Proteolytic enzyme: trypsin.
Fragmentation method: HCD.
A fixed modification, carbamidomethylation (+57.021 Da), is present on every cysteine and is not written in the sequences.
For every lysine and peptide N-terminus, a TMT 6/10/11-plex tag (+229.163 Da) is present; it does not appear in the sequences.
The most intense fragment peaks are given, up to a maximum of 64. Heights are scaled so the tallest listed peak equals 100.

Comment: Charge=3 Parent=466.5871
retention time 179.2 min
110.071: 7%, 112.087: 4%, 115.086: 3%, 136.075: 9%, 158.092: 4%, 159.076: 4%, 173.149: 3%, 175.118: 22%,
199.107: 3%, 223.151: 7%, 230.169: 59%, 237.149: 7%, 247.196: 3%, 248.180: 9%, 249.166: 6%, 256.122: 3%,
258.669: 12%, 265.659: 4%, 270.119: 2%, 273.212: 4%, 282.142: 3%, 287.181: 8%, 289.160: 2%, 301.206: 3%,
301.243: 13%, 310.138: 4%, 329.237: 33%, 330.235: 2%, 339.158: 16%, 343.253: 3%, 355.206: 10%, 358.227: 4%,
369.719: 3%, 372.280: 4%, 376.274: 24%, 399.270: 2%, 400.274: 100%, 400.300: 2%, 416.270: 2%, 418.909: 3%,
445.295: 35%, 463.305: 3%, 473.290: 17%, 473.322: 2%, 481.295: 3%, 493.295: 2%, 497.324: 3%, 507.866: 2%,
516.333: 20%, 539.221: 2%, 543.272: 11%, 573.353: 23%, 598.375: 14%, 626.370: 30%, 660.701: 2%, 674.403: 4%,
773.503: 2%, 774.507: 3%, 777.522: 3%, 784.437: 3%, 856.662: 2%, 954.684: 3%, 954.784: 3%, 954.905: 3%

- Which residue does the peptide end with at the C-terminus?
  It is lysine (K).

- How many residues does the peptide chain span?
  Number of residues: 9.

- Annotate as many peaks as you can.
  y1+ = 376.274, y2+ = 543.272, b1+ = 329.237, b2+ = 400.274, b3+ = 497.324, b4+ = 626.370, b6+ = 784.437, y2-H3PO4+ = 445.295, y2-H3PO4++ = 223.151, y3-H3PO4+ = 516.333, y3-H3PO4++ = 258.669, y4-H3PO4+ = 573.353, y4-H3PO4++ = 287.181, y5-H3PO4+ = 674.403, a1+ = 301.243, a2+ = 372.280, a4+ = 598.375, int TG = 159.076, cleaved tag = 230.169

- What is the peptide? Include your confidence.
  VAPETGAS(ph)K (firm)

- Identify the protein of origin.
  PGG domain-containing protein (CHLRE_12g543500v5, A8IY23), residues 12 to 20.